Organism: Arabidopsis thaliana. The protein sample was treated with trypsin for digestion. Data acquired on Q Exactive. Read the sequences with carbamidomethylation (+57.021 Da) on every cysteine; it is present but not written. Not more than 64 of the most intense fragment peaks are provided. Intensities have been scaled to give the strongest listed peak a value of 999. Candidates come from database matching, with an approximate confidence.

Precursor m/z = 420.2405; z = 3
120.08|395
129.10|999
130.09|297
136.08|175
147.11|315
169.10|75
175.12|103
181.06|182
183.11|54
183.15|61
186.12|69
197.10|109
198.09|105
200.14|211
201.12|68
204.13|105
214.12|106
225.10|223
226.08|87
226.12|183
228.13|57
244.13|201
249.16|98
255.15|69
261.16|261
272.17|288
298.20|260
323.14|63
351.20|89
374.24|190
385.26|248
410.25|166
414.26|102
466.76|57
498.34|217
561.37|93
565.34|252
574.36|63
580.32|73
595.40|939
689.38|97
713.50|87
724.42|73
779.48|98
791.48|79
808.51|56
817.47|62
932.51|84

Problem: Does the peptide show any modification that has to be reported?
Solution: No, none.

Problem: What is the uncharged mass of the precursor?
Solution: Evaluating 3 × (m/z − 1.00728) gives 1257.700 Da.

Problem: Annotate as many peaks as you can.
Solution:
147.11,y1
261.16,y2
374.24,y3
574.36,y5
689.38,y6
817.47,y7
932.51,y8
466.76,y8 2+
580.32,y10 2+
214.12,b2
129.10,y1-H2O
130.09,y1-NH3
244.13,y2-NH3
186.12,a2

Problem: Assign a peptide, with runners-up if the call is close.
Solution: VNLDKDSILNK
Confidence: near certain

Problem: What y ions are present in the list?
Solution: y1, y2, y3, y5, y6, y7, y8 and y10.

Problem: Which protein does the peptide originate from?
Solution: 3-hydroxyisobutyryl-CoA hydrolase-like protein 5 (At1g06550, Q9SHJ8), residues 224 to 234; it is shared, with other genes numbering 1.

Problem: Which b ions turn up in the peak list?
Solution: b2.

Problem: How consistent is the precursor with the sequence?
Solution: Calc. m/z 420.2382, error +5.4 ppm.